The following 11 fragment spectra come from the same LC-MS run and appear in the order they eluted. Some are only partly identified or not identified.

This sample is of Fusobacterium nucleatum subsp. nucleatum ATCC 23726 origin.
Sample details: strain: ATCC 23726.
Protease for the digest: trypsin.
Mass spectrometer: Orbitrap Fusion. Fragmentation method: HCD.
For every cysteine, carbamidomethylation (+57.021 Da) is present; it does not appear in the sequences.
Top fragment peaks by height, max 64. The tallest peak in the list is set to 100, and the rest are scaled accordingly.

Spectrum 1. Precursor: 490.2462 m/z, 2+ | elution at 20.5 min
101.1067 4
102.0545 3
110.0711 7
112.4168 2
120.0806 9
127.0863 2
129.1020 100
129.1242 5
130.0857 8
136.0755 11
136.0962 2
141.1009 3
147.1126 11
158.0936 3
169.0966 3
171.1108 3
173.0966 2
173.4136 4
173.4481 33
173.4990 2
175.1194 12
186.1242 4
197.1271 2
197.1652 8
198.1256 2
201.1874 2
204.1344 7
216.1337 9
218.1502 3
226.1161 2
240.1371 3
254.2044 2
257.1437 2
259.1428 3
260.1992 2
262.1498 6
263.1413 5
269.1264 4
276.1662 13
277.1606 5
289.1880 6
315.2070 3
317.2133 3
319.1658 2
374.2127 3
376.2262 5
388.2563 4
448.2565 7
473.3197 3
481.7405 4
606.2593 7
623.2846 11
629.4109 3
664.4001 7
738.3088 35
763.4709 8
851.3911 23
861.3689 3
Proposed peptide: KIDW[Dioxidation]ETR (90%)
Identified fragments: y5 at 738.3088 | y6 at 851.3911 | y2 at 276.1662 | y1 at 175.1194 | y4 at 623.2846 | y4-NH3 at 606.2593 | precursor-NH3++ at 481.7405 | a1 at 101.1067 | y2-NH3 at 259.1428 | E immonium at 102.0545 | y1-NH3 at 158.0936

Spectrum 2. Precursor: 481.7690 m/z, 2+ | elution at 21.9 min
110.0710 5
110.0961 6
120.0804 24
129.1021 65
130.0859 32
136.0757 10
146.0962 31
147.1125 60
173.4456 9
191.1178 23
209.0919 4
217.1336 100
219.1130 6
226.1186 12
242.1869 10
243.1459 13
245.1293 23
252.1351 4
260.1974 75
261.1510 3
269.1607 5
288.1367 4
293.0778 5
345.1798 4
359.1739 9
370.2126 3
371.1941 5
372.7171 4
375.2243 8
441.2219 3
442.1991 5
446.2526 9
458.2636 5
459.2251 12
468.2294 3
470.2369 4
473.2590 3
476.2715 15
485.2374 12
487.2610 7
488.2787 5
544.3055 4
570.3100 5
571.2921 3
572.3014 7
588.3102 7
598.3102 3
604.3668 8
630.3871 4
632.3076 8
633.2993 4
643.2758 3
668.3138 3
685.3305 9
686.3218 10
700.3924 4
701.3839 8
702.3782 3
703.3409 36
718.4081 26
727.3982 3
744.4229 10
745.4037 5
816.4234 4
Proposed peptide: none found

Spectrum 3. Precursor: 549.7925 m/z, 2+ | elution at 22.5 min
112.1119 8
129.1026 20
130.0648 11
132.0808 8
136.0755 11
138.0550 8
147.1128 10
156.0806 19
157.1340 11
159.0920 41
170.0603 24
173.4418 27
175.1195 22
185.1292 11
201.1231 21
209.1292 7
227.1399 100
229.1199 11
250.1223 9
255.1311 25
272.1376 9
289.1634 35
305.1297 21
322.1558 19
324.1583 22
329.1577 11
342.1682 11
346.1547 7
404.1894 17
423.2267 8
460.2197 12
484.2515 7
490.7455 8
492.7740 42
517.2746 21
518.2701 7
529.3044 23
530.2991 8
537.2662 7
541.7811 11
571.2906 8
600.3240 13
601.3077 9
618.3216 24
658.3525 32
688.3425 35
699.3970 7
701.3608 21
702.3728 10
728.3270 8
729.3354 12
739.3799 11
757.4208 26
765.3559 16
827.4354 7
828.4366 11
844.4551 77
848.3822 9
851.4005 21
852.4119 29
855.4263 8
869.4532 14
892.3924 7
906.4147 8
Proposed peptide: [Delta:H(2)C(2)]-DLSVEERPK (65%)
Identified fragments: a2 at 227.1399 | y7 at 844.4551 | y5 at 658.3525 | y6 at 757.4208 | b2 at 255.1311 | y4 at 529.3044 | b3-H2O at 324.1583 | y1-H2O at 129.1026 | b3 at 342.1682 | y1 at 147.1128 | b4-H2O at 423.2267 | b7 at 855.4263 | y7-NH3 at 827.4354

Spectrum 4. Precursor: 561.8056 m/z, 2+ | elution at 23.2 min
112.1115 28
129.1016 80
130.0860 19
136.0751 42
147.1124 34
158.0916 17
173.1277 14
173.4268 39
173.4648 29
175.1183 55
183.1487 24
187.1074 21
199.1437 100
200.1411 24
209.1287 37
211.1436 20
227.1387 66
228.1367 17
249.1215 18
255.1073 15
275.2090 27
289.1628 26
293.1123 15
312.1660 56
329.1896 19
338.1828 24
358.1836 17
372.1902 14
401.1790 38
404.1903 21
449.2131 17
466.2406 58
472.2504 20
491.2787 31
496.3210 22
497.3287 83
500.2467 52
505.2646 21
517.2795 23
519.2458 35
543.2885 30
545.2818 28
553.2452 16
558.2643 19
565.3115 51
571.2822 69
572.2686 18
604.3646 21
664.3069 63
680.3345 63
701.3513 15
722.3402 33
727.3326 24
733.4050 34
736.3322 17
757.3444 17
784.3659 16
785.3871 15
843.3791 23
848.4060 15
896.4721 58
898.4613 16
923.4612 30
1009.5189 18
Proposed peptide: unknown

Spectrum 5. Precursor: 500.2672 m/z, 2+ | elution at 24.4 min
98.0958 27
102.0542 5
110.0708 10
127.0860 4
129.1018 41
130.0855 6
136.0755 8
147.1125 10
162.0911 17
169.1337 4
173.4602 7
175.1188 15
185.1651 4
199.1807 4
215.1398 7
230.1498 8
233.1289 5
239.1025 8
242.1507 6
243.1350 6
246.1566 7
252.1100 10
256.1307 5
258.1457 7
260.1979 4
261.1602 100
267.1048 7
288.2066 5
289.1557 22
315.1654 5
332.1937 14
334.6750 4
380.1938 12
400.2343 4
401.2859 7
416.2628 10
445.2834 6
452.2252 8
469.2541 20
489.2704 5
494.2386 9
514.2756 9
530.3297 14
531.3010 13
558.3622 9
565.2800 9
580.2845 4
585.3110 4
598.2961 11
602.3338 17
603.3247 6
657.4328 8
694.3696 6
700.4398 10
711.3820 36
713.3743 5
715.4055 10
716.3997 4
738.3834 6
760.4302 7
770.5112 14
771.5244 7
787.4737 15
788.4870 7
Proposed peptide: [Delta:H(2)C(2)]-YVLEHNAK (85%)
Identified fragments: a2 at 261.1602 | y1-H2O at 129.1018 | y6 at 711.3820 | b2 at 289.1557 | y4 at 469.2541 | a1 at 162.0911 | y3 at 332.1937 | int. LEH at 380.1938 | y5 at 598.2961 | H immonium at 110.0708 | y1 at 147.1125 | int. LEHN at 494.2386 | Y immonium at 136.0755 | y4-NH3 at 452.2252 | y1-NH3 at 130.0855 | y3-NH3 at 315.1654 | E immonium at 102.0542 | y5-H2O at 580.2845 | b5++ at 334.6750

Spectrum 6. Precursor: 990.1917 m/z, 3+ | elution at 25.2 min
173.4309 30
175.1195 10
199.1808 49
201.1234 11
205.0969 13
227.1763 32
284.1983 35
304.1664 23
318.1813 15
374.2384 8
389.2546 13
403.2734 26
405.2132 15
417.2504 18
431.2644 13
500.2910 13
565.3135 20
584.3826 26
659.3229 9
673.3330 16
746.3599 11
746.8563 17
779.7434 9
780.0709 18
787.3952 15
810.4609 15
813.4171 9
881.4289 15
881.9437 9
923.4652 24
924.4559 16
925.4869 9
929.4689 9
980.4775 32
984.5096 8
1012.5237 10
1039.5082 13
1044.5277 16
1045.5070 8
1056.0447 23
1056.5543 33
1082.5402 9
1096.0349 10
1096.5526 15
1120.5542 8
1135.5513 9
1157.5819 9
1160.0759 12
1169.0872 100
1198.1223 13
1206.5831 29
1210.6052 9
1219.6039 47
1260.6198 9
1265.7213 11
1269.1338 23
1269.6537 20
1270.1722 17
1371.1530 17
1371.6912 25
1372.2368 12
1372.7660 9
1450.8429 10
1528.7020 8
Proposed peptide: IIGFVTPESGSGGEGEGKGNRKPEPLNIK picked at isotope +1 (90%)
Identified fragments: y23++ at 1169.0872 | a2 at 199.1808 | y24++ at 1219.6039 | b3 at 284.1983 | y21++ iso1 at 1056.5543 | b2 at 227.1763 | y5 at 584.3826 | y21++ at 1056.0447 | y25++ at 1269.1338 | int. GFV at 304.1664 | int. IGFV at 417.2504 | y7 at 810.4609 | int. IGF at 318.1813 | int. GFVT at 405.2132 | b4 at 431.2644 | y23-H2O++ at 1160.0759 | y11 at 1265.7213 | y20++ at 1012.5237 | y13 at 1450.8429 | y24-H2O++ at 1210.6052 | y25-NH3++ at 1260.6198 | y22++ at 1120.5542 | y3 at 374.2384

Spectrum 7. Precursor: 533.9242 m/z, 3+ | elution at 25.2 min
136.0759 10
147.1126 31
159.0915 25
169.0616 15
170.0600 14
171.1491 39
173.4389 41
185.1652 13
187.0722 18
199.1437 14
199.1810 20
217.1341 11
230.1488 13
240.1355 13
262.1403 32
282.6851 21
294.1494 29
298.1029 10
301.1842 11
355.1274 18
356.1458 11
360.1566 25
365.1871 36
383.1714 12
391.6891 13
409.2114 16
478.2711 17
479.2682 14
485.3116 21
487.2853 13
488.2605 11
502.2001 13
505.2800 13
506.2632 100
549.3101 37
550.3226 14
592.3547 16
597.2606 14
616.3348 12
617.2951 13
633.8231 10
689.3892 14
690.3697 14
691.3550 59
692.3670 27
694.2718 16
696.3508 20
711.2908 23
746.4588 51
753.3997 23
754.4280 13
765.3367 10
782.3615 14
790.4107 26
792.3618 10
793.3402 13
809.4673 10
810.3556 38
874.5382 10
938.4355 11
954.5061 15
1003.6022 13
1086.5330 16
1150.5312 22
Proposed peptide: WAGHDSGVVGQPFS[Formyl]K (35%)
Identified fragments: y4 at 506.2632 | b8 at 810.3556 | y2 at 262.1403 | y1 at 147.1126 | y7 at 790.4107 | int. PFS[Formyl] at 360.1566 | W immonium at 159.0915 | b7 at 711.2908 | y3 at 409.2114 | a8 at 782.3615 | y5-NH3 at 617.2951 | b7++ at 356.1458

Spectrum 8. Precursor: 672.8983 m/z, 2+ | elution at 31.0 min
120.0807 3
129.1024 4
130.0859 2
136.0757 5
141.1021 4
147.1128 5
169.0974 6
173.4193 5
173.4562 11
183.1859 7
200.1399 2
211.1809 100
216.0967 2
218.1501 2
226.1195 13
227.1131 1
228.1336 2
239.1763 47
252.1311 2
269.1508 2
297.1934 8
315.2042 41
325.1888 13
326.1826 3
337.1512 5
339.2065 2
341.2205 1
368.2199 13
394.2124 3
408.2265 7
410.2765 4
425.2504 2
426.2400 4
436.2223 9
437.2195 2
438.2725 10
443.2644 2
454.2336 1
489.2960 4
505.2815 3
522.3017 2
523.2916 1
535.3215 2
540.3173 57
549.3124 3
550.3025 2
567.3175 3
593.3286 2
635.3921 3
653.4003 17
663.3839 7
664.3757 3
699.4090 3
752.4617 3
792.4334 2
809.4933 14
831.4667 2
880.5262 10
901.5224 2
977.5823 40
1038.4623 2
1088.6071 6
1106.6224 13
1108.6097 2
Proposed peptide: [Delta:H(2)C(2)]-VIEPAGVLPQPAK (85%)
Identified fragments: a2 at 211.1809 | y5 at 540.3173 | b2 at 239.1763 | y3 at 315.2042 | y10 at 977.5823 | y6 at 653.4003 | y8 at 809.4933 | b3 at 368.2199 | y11 at 1106.6224 | int. PAGV at 325.1888 | int. PQ at 226.1195 | y9 at 880.5262 | int. VLPQ at 438.2725 | y3-H2O at 297.1934 | int. PA at 169.0974 | y11-H2O at 1088.6071 | y1 at 147.1128 | int. PA-CO at 141.1021 | y10++ at 489.2960 | y1-H2O at 129.1024 | y4-NH3 at 426.2400 | int. PQPA at 394.2124 | precursor-NH3++ at 664.3757 | y7 at 752.4617 | int. LPQ at 339.2065 | y2-H2O at 200.1399 | y4 at 443.2644 | y1-NH3 at 130.0859 | b6 at 593.3286 | y2 at 218.1501 | y4-H2O at 425.2504 | int. AGV at 228.1336 | y5-NH3 at 523.2916 | int. AGVL at 341.2205

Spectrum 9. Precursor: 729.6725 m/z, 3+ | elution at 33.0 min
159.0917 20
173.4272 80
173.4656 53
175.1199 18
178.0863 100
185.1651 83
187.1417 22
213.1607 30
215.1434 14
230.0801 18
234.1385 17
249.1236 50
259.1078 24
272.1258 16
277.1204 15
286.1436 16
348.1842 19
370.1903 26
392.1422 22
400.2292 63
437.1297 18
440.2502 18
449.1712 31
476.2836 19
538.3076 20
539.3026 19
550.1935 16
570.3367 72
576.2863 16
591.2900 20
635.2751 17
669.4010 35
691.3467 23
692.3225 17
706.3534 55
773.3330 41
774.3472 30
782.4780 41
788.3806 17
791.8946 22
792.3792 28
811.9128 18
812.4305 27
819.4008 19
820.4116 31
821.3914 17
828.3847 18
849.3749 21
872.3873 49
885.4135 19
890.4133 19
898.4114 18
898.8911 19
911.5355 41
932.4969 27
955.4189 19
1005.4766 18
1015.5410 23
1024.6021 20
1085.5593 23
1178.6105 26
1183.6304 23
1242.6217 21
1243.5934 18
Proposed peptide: [Acetyl]-YADGVGPGWYM[Oxidation]LIDDKNSK (35%)
Identified fragments: a1 at 178.0863 | a2 at 249.1236 | b4 at 449.1712 | y8 at 932.4969 | y10-CH4SO at 1178.6105 | b2-H2O at 259.1078 | y9-CH4SO at 1015.5410 | y13++ at 791.8946 | b3 at 392.1422 | y10 at 1242.6217 | W immonium at 159.0917 | y3 at 348.1842 | y4 at 476.2836 | int. DGV at 272.1258 | b2 at 277.1204

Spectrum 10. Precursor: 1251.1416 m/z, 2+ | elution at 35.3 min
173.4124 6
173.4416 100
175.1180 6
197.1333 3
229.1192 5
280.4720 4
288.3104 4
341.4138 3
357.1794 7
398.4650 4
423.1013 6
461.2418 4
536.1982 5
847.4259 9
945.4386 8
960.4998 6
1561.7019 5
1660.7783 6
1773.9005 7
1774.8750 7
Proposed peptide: IDQIGTVIVEDEVEIGANTTIDR picked at isotope +1 (90%)
Identified fragments: y8 at 847.4259 | y16 at 1773.9005 | b3 at 357.1794 | y9 at 960.4998 | y15 at 1660.7783 | y1 at 175.1180 | b2 at 229.1192

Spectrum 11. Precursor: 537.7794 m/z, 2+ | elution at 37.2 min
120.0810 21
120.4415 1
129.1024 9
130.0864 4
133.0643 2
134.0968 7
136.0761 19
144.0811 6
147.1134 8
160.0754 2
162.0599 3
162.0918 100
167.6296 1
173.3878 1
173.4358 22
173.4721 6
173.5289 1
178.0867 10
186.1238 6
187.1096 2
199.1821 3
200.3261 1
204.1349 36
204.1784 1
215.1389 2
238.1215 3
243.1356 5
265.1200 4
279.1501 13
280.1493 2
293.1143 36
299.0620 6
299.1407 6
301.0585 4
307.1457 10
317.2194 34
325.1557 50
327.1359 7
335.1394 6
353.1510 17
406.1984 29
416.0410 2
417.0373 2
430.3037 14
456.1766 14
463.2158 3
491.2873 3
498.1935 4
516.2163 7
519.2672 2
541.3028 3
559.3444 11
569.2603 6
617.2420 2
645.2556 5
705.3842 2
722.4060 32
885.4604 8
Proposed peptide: [Acetyl]-FYYEIIGK (90%)
Identified fragments: a1 at 162.0918 | a2 at 325.1557 | int. YE at 293.1143 | y2 at 204.1349 | y3 at 317.2194 | y6 at 722.4060 | int. YEI at 406.1984 | F immonium at 120.0810 | Y immonium at 136.0761 | b2 at 353.1510 | y4 at 430.3037 | int. YYE at 456.1766 | y5 at 559.3444 | y1-H2O at 129.1024 | y1 at 147.1134 | b3 at 516.2163 | int. YY at 327.1359 | int. YYEI at 569.2603 | int. YY-CO at 299.1407 | y2-H2O at 186.1238 | b2-H2O at 335.1394 | b4 at 645.2556 | int. EI at 243.1356 | y1-NH3 at 130.0864 | int. YE-CO at 265.1200 | int. EI-CO at 215.1389 | y2-NH3 at 187.1096 | y6-NH3 at 705.3842